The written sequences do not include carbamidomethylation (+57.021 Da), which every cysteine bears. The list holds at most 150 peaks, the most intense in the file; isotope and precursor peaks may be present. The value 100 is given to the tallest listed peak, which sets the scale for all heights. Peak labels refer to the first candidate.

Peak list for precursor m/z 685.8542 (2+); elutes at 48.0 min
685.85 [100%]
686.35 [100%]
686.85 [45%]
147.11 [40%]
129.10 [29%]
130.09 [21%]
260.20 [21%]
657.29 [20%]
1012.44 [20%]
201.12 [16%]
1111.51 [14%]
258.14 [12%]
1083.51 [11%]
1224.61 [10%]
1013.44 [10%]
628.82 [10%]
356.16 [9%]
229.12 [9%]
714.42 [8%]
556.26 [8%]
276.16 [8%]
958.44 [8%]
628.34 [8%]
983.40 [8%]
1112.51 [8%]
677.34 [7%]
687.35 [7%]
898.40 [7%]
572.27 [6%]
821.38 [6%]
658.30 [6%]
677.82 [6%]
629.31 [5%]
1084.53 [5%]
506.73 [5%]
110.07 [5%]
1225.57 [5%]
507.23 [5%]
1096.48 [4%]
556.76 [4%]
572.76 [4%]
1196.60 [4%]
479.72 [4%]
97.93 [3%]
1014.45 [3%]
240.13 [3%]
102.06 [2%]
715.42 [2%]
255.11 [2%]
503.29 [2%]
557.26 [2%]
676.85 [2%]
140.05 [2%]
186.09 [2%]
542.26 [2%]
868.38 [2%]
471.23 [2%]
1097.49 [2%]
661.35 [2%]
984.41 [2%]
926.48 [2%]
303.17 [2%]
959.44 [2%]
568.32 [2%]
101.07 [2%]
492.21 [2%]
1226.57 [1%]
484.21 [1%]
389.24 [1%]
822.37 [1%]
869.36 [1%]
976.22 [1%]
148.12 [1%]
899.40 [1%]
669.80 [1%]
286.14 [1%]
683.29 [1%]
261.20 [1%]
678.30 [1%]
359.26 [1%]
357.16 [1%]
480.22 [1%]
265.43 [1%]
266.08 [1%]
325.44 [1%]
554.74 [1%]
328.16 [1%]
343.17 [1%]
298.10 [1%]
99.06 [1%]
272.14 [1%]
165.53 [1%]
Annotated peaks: [(147.11, "y1 +K"), (260.20, "y2 +L"), (359.26, "y3 +V"), (714.42, "y7"), (628.34, "y12^2+"), (272.14, "b2 +DR"), (343.17, "b3 +A"), (471.23, "b4 +Q"), (657.29, "b6 +GE"), (898.40, "b9 +PSG"), (1012.44, "b10 +N"), (506.73, "b10^2+"), (1111.51, "b11 +V"), (556.26, "b11^2+"), (1224.61, "b12 +L"), (129.10, "y1-H2O"), (130.09, "y1-NH3"), (255.11, "b2-NH3"), (1083.51, "a11"), (1196.60, "a12"), (676.85, "p-H2O^2+"), (677.34, "p-NH3^2+"), (685.85, "p^2+"), (186.09, "internal QG"), (356.16, "internal PSGN"), (101.07, "imm(Q)"), (102.06, "imm(E)"), (148.12, "y1 13C"), (261.20, "y2 13C"), (357.16, "internal PSGN 13C"), (507.23, "b10^2+ 13C"), (658.30, "b6 13C"), (686.35, "p^2+ 13C"), (686.85, "p^2+ 13C2"), (687.35, "p^2+ 13C3"), (715.42, "y7 13C"), (1013.44, "b10 13C"), (1014.45, "b10 13C2"), (1112.51, "b11 13C")]
Proposed peptides:
1) DRAQGEPSGNVLK | 99%
PTMs: none; Chemical formula: C56H95N19O21; Theoretical neutral mass: 1369.6950 Da; Precursor mass error: -0.8 ppm; Share of listed intensity explained: 75%; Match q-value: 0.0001; From protein: UMOD/GP2/OIT3-like D8C domain-containing protein (NEMVEDRAFT_v1g242253, A7S1S9); Organism: Nematostella vectensis; Neutral mass: 1369.694 Da; Order taken from the database: G5-E6, P7-G9

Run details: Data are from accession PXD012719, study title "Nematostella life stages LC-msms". Sample species: Nematostella vectensis. The protease here was trypsin. Run on Q Exactive, fragmented with HCD.